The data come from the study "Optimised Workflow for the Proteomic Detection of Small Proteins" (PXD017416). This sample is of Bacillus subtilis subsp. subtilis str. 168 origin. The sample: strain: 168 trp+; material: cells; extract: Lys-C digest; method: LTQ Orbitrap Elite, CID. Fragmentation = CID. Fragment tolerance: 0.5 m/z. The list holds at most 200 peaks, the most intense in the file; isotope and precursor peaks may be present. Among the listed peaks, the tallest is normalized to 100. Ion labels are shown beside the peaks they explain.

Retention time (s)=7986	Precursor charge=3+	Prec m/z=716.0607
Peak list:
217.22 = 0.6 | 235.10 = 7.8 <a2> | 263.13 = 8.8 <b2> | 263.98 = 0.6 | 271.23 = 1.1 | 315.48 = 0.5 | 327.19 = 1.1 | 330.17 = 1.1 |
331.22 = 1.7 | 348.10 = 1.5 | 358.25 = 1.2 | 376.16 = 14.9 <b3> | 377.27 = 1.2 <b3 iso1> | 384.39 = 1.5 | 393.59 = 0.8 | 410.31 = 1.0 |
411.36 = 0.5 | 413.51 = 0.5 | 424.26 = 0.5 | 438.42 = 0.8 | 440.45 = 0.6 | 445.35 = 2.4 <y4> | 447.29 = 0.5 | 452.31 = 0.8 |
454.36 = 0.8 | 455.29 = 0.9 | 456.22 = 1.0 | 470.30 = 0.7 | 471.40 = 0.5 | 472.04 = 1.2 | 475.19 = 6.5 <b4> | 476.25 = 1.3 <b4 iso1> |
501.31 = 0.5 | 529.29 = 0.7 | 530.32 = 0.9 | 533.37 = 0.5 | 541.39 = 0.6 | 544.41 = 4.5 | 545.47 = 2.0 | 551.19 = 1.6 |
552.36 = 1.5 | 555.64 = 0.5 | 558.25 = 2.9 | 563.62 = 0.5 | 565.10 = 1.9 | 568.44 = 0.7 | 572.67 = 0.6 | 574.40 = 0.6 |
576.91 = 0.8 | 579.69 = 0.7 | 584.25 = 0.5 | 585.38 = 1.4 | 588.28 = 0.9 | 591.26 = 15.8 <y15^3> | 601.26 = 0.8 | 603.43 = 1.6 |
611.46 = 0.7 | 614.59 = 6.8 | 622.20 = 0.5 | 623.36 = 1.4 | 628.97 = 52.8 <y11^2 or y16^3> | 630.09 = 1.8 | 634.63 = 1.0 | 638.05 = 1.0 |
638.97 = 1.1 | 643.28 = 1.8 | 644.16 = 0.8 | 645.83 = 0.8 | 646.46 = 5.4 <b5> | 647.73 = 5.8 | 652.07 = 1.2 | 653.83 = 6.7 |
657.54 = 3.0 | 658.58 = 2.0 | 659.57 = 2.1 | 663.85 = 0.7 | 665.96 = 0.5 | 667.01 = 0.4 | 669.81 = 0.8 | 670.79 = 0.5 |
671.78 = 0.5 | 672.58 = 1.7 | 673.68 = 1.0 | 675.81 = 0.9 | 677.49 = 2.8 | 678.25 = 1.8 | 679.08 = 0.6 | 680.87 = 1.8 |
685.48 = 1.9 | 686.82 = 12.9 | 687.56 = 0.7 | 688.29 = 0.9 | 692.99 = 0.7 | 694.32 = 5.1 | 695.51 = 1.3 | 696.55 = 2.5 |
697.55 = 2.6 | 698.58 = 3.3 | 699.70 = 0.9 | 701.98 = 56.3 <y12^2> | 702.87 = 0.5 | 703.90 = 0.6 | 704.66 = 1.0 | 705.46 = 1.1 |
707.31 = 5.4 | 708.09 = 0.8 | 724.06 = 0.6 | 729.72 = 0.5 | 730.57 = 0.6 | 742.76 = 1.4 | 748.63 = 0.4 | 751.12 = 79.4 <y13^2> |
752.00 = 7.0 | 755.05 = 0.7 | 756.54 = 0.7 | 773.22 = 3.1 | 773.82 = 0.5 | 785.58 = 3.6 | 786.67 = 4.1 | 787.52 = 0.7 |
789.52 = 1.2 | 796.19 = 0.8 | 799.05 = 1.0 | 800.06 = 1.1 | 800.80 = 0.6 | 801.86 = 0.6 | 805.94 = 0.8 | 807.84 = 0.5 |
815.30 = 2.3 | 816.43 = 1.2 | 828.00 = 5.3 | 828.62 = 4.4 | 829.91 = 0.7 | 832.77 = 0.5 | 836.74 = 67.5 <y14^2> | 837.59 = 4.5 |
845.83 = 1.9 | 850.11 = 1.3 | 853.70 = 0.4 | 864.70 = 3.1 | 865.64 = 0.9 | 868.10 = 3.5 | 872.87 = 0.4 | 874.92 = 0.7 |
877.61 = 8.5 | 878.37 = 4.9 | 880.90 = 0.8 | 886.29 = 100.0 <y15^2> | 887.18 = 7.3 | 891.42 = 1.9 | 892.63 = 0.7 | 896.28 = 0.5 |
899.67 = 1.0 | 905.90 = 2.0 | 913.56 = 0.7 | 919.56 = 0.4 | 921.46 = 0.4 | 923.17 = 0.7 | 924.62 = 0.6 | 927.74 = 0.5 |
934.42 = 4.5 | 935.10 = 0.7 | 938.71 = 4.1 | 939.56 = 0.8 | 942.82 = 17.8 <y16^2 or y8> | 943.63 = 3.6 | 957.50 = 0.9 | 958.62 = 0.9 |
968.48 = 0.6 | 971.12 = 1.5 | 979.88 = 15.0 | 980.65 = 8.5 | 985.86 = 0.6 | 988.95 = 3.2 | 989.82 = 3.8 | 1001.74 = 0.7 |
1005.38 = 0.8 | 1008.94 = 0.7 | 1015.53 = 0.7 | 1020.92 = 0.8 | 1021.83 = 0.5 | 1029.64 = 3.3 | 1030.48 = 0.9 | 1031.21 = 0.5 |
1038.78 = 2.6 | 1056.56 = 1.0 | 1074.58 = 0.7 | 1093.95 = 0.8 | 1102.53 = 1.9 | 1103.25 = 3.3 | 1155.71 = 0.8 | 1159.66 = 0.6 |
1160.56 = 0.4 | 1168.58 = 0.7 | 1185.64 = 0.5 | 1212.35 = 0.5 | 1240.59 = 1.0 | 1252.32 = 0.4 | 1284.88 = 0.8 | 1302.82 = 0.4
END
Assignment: DFIVK[Carbamyl]PFQADRVLEAINK, 0.90
Modified residues: carbamylation on K5
Formula: C98H156N26O28
Theoretical neutral mass: 2145.1582 Da
Mass error: +0.9 ppm
Bond coverage: 6 of 17
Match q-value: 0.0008
Protein match: Chemotaxis protein CheY (cheY, P24072)
Taxon: Bacillus subtilis
Neutral mass: 2145.160 Da
Order not fixed by the main ion series: D1-F2, F7-E14, A15-K18